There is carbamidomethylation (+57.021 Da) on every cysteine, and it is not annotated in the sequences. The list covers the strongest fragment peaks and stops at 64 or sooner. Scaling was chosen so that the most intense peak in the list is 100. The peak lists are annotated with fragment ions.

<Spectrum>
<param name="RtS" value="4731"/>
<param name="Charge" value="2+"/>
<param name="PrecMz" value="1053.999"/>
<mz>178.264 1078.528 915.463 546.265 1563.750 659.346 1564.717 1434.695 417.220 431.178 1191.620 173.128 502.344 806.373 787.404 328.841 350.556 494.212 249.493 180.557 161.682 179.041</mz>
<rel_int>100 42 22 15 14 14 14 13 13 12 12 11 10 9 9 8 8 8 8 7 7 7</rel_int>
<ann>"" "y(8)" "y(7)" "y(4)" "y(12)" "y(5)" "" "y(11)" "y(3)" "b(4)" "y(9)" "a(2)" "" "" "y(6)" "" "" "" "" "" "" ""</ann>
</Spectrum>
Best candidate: SIDDLEDQLYQQLEQNR
Certainty: 99%
Runners-up: none
Elemental formula: C88H139N25O35
Matched intensity: 49%
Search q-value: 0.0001

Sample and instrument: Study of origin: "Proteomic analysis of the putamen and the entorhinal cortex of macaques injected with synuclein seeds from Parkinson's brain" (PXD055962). Conditions of this sample: organism: Papio (baboon). Protein cleavage by trypsin. Instrument: Orbitrap Fusion Lumos; fragmentation: HCD.